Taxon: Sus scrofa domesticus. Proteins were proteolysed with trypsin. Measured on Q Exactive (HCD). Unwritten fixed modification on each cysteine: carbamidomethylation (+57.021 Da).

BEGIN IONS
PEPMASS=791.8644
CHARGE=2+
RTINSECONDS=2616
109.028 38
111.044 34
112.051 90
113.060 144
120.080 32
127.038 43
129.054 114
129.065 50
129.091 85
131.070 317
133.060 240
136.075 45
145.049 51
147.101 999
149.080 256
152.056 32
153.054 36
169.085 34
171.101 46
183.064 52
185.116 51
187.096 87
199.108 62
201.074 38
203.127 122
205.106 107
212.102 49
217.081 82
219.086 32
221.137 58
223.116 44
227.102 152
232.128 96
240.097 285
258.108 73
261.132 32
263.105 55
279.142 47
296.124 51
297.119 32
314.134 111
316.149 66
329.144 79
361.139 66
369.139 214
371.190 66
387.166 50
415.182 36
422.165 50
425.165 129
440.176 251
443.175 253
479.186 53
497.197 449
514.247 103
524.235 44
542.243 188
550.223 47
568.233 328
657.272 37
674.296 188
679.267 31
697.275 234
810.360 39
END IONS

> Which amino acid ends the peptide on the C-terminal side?
Residue: asparagine (N).

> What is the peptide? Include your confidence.
(-17.03)-QQEAGAELVPESEVN, firm

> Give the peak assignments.
m/z 133.060: y1
m/z 212.102: a2
m/z 232.128: y2
m/z 240.097: b2
m/z 258.108: int. EAG
m/z 296.124: int. PES-H2O
m/z 314.134: int. PES
m/z 316.149: int. SEV
m/z 329.144: int. QEA
m/z 369.139: b3
m/z 371.190: int. GAEL
m/z 422.165: b4-H2O
m/z 440.176: b4
m/z 443.175: int. PESE
m/z 479.186: b5-H2O
m/z 497.197: b5
m/z 542.243: int. PESEV
m/z 550.223: b6-H2O
m/z 568.233: b6
m/z 657.272: y6-NH3
m/z 674.296: y6
m/z 679.267: b7-H2O
m/z 697.275: b7
m/z 810.360: b8